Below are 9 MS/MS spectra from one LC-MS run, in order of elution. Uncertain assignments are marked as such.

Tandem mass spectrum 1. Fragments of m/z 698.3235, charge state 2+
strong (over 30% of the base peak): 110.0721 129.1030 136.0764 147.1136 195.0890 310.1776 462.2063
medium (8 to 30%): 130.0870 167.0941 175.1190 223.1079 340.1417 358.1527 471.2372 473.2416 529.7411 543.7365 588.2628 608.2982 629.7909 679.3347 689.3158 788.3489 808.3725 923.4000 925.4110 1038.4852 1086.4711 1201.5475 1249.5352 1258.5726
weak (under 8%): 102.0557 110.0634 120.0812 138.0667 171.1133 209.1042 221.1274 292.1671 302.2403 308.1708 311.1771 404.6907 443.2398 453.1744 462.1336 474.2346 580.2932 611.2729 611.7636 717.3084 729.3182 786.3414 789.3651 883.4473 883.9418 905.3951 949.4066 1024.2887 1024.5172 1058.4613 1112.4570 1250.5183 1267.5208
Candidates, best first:
- HGYLHAEDYYK, 0.99
PTMs: none
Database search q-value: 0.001
What each peak is:
immonium E	102.0557
immonium H	110.0721
y(1)-H2O	129.1030
y(1)-NH3	130.0870
immonium Y	136.0764
y(1)	147.1136
a(2)	167.0941
b(2)	195.0890
int HA	209.1042
y(2)-H2O	292.1671
y(2)	310.1776
b(3)-H2O	340.1417
b(3)	358.1527
b(7) 2+	404.6907
a(4)	443.2398
int HAED	453.1744
b(8) 2+	462.2063
b(4)	471.2372
y(3)	473.2416
b(9) 2+	543.7365
y(4)	588.2628
b(5)	608.2982
y(10) 2+	629.7909
b(6)	679.3347
p-H2O 2+	689.3158
y(5)	717.3084
y(6)	788.3489
b(7)	808.3725
b(8)-H2O	905.3951
b(8)	923.4000
y(7)	925.4110
y(8)	1038.4852
b(9)	1086.4711
y(9)	1201.5475
b(10)	1249.5352
y(10)	1258.5726

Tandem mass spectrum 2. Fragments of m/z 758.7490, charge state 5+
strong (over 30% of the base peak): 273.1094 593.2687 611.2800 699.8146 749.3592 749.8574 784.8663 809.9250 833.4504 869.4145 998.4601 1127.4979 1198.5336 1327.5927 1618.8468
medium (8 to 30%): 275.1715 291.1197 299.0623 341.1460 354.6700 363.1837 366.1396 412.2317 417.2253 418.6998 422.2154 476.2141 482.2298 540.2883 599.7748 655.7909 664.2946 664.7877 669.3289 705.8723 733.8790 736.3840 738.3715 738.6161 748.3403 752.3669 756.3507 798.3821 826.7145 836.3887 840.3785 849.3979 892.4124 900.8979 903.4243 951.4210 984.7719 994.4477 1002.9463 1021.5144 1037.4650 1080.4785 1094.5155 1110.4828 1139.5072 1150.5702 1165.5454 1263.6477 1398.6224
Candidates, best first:
- LSHGSEPQDETEPRGPEGTSQGLAEAEEAEEQHQK with an M+2 precursor, 0.98
PTMs: none
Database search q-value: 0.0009
What each peak is:
y(2)	275.1715
int PQD	341.1460
b(7) 2+	354.6700
y(3)	412.2317
b(8) 2+	418.6998
b(9) 2+	476.2141
b(5)	482.2298
y(4)	540.2883
b(6)-H2O	593.2687
y(10) 2+	599.7748
b(6)	611.2800
b(12) 2+	655.7909
y(11) 2+	664.2946
y(5)	669.3289
y(12) 2+	699.8146
y(13) 2+	756.3507
y(14) 2+	784.8663
y(6)	798.3821
y(23) 3+	826.7145
b(8)	836.3887
y(15)-NH3 2+	840.3785
y(7)	869.4145
y(16) 2+	892.4124
y(25) 3+	903.4243
b(9)	951.4210
y(27) 3+	984.7719
b(19)-NH3 2+	994.4477
y(8)	998.4601
b(19) 2+	1002.9463
b(20)-H2O 2+	1037.4650
b(10)	1080.4785
b(21) 2+	1110.4828
y(9)	1127.4979
y(10)	1198.5336
y(11)	1327.5927
y(12)	1398.6224

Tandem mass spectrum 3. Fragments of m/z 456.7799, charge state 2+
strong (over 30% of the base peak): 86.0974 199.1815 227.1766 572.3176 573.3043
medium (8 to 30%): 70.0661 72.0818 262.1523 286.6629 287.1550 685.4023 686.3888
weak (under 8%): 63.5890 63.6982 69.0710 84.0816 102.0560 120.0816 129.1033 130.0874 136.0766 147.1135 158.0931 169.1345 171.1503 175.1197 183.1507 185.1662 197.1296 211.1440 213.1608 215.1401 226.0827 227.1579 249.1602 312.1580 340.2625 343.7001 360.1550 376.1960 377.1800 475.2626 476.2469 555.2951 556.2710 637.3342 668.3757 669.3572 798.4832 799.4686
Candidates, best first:
- IIIPVN(deam)SR, 0.99
PTMs: deamidation on N6
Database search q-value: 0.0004
What each peak is:
immonium P	70.0661
immonium V	72.0818
immonium L/I	86.0974
y(1)-NH3	158.0931
int PV-CO	169.1345
y(1)	175.1197
int IP-CO	183.1507
int PV	197.1296
a(2)	199.1815
int IP	211.1440
b(2)	227.1766
y(2)	262.1523
y(5) 2+	287.1550
int PVN(deam)	312.1580
b(3)	340.2625
y(6) 2+	343.7001
y(3)-NH3	360.1550
y(3)	377.1800
y(4)	476.2469
y(5)-H2O	555.2951
y(5)-NH3	556.2710
y(5)	573.3043
y(6)-H2O	668.3757
y(6)-NH3	669.3572
y(6)	686.3888
y(7)	799.4686

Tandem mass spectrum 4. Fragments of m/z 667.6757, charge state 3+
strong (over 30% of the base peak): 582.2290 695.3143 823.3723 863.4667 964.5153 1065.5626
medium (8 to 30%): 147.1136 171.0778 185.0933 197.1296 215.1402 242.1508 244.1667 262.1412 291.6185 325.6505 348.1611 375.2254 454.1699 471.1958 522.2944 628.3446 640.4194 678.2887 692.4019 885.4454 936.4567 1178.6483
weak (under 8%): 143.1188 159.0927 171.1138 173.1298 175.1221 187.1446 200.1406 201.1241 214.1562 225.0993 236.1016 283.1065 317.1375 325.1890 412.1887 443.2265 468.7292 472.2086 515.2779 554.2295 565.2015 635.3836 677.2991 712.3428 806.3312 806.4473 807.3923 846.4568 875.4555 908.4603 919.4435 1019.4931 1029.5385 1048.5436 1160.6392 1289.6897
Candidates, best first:
- HSDNQLQLTTGNGLFIDK, 0.99
PTMs: none
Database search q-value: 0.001
What each peak is:
int GL-CO	143.1188
y(1)	147.1136
int GL	171.1138
int LT-CO	187.1446
int LT-H2O	197.1296
int QL-CO	214.1562
int LT	215.1402
b(2)	225.0993
int QL	242.1508
y(2)	262.1412
b(5)-NH3 2+	283.1065
b(5) 2+	291.6185
b(6) 2+	348.1611
y(3)	375.2254
b(7) 2+	412.1887
b(4)	454.1699
b(8) 2+	468.7292
y(4)	522.2944
b(5)-NH3	565.2015
b(5)	582.2290
y(5)	635.3836
b(6)-H2O	677.2991
b(6)-NH3	678.2887
y(6)	692.4019
b(6)	695.3143
y(7)	806.4473
b(7)	823.3723
y(8)	863.4667
a(8)	908.4603
b(8)	936.4567
y(9)	964.5153
b(9)-H2O	1019.4931
y(10)-NH3	1048.5436
y(10)	1065.5626
y(11)-H2O	1160.6392
y(11)	1178.6483
y(12)-NH3	1289.6897

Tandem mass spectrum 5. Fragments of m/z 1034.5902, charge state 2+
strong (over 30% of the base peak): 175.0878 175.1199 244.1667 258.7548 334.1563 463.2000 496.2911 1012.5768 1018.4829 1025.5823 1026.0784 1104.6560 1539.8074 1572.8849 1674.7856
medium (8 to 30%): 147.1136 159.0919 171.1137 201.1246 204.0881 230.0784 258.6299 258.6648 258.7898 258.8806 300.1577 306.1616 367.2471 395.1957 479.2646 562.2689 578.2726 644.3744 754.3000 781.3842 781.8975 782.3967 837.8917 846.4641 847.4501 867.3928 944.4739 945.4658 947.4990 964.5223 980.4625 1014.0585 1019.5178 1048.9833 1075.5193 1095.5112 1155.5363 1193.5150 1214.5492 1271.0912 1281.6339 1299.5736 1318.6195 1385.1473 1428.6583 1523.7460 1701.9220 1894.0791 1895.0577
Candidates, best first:
- PLREPGQSVPTFAVTSLLR, 0.60
What each peak is:
y(1)	175.1199
b(3)	367.2471
b(4)-NH3	479.2646
b(4)	496.2911
b(8)-H2O	847.4501
b(9)-NH3	947.4990
b(9)	964.5223
p-H2O 2+	1025.5823
p-NH3 2+	1026.0784
y(10)	1104.6560
y(15)	1572.8849
y(16)	1701.9220

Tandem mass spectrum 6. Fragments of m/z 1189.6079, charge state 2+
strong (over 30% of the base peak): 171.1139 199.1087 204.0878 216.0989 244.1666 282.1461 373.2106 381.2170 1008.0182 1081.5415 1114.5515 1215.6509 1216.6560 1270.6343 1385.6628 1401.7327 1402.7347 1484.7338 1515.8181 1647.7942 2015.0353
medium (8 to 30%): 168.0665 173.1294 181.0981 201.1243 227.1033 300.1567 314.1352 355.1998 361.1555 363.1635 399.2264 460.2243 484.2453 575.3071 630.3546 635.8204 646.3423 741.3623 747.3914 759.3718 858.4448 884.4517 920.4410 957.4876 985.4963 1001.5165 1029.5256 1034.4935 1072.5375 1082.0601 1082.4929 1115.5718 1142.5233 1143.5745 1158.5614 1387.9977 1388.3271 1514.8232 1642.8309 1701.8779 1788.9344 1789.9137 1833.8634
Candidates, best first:
- SQFPESWLWTIEELKEPEK with an M+2 precursor, 0.99
PTMs: none
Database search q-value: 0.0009
What each peak is:
b(2)	216.0989
y(3)-H2O	355.1998
b(3)	363.1635
y(3)	373.2106
b(4)	460.2243
y(4)-H2O	484.2453
y(5)	630.3546
y(8)	1001.5165
y(17)-NH3 2+	1072.5375
y(10)	1215.6509
y(10) M+1	1216.6560
y(11)	1401.7327
y(11) M+1	1402.7347
y(12)	1514.8232
y(12) M+1	1515.8181

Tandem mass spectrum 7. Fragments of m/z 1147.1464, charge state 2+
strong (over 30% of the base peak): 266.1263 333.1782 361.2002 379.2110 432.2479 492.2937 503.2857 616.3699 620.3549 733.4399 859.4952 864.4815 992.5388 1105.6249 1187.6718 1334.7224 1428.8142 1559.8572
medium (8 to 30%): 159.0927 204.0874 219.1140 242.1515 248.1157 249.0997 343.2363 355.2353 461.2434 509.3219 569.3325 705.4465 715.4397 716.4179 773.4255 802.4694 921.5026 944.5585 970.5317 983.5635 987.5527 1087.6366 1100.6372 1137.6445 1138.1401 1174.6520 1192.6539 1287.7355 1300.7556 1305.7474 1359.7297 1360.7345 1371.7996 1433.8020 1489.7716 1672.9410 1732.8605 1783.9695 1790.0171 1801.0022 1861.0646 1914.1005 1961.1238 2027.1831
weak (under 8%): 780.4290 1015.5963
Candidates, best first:
- HQILQLMGALSLQGSVLAVGEK with an M+1 precursor, 0.99
PTMs: none
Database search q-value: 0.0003
What each peak is:
int QI	242.1515
b(2)-H2O	248.1157
b(2)-NH3	249.0997
b(2)	266.1263
y(3)	333.1782
int QIL	355.2353
b(3)-H2O	361.2002
b(3)	379.2110
y(4)	432.2479
b(4)	492.2937
y(5)	503.2857
y(6)	616.3699
b(5)	620.3549
a(6)	705.4465
y(7)	715.4397
b(6)-NH3	716.4179
b(6)	733.4399
y(16) 2+	780.4290
y(8)	802.4694
y(9)	859.4952
b(7)	864.4815
b(8)	921.5026
y(10)-NH3	970.5317
y(10)	987.5527
b(9)	992.5388
y(11)	1100.6372
b(10)	1105.6249
p-H2O 2+	1137.6445
p-NH3 2+	1138.1401
b(11)-H2O	1174.6520
y(12)	1187.6718
b(11)	1192.6539
b(12)-H2O	1287.7355
y(13)	1300.7556
b(12)	1305.7474
y(14)	1371.7996
y(15)	1428.8142
b(13)	1433.8020
y(16)	1559.8572
y(17)	1672.9410
y(18)-NH3	1783.9695
b(17)	1790.0171
y(18)	1801.0022
y(19)	1914.1005
y(20)	2027.1831

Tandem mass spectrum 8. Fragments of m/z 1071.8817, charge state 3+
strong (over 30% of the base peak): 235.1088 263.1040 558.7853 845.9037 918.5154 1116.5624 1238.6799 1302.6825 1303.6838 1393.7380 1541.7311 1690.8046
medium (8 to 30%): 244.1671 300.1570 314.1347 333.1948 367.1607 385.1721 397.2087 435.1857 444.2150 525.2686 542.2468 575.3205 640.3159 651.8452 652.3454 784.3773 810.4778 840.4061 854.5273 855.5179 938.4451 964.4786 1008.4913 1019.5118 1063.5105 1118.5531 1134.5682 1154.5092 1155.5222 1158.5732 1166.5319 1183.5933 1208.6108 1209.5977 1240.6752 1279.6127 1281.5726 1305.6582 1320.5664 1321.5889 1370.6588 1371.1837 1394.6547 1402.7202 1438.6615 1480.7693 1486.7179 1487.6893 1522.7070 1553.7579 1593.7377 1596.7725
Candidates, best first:
- ASSPTGPGPWSEPSVGTTLVPASEPPFIM(ox)AVK with an M+3 precursor, 0.55
What each peak is:
int SEP	314.1347
int PASE	385.1721
b(5)	444.2150
y(10)-H2O 2+	558.7853
y(12) 2+	651.8452
y(12) 2+ M+1	652.3454
y(8)	918.5154
b(10)	938.4451
y(10)-H2O	1116.5624
y(10)	1134.5682
b(12)	1154.5092
b(12) M+1	1155.5222
y(12)-CH4SO	1238.6799
y(12)	1302.6825
y(12) M+1	1303.6838
b(14)-H2O	1320.5664

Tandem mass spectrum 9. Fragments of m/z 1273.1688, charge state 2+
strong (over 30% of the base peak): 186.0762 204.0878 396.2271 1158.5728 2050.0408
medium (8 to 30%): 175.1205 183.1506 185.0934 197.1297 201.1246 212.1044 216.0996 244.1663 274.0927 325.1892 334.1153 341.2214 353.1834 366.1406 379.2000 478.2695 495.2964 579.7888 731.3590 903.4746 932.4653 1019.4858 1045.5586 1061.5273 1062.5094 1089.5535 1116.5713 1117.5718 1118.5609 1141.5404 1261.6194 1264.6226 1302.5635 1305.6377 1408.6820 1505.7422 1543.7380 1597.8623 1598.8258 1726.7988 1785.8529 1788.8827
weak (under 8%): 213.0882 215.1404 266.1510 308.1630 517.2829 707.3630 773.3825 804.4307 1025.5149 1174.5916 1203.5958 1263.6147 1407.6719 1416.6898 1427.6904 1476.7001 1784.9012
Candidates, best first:
- NPLAVPLLGC(cam)TFTVEGAGLTEEQK with an M+1 precursor, 0.90
PTMs: carbamidomethylation on C10
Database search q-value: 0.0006
What each peak is:
b(2)	212.1044
b(3)-NH3	308.1630
b(3)	325.1892
b(4)-NH3	379.2000
b(4)	396.2271
b(5)-NH3	478.2695
b(5)	495.2964
y(7)	804.4307
y(9)	932.4653
y(19) 2+	1025.5149
y(10)	1061.5273
y(22)-NH3 2+	1158.5728
y(12)	1261.6194
y(13)	1408.6820
y(16)	1726.7988
y(19)	2050.0408

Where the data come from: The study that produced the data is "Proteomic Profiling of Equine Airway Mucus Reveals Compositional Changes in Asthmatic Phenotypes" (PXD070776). Origin (species): Equus caballus. The sample: material: airway mucus from bronchoalveolar lavage fluid; extract: Alcian Blue precipitated mucus pellet, FASP tryptic digest. The peptides result from digestion with trypsin. Measured on Q Exactive HF (HCD).